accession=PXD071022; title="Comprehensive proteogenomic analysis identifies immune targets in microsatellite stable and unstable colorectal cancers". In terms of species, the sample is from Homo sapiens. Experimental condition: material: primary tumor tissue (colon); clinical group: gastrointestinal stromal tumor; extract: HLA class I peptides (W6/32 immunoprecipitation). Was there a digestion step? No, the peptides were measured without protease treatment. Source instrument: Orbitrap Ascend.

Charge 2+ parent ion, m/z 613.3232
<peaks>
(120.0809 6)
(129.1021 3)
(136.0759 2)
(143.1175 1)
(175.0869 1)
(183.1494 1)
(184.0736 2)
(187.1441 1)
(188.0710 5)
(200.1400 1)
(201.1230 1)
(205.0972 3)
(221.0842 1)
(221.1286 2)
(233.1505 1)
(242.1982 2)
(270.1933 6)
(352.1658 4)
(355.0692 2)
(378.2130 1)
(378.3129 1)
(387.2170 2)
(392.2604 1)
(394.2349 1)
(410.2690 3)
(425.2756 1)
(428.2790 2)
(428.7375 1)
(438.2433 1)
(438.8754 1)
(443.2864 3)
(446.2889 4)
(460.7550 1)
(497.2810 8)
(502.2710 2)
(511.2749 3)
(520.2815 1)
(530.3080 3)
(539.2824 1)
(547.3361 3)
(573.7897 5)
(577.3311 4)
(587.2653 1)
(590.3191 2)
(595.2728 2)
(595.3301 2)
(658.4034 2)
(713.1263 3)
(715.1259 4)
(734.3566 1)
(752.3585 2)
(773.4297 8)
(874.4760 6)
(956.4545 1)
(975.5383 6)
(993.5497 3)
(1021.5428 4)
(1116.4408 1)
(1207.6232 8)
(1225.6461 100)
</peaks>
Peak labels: 205.0972: y1, 352.1658: y2, 956.4545: y7, 270.1933: b2, 530.3080: b4, 658.4034: b5, 773.4297: b6, 387.2170: b6(2+), 874.4760: b7, 1021.5428: b8, 511.2749: b8(2+), 378.2130: b6-H2O(2+), 428.7375: b7-H2O(2+), 502.2710: b8-H2O(2+), 242.1982: a2, 993.5497: a8, 752.3585: internal-PYKDTF, 120.0809: F immonium, 136.0759: Y immonium
Top candidate: RIPYKDTFW, 99%
Mods: none
Molecular formula: C60H84N14O14
Monoisotopic mass: 1224.6291 Da
Share of listed intensity explained: 24%
Cleavages seen: 6 of 8
Protein match: Scaffold protein ILK (ILK, Q13418)
Protein positions: 161-169
Organism: Homo sapiens
Residues the ladder does not order: R1-I2, P3-Y4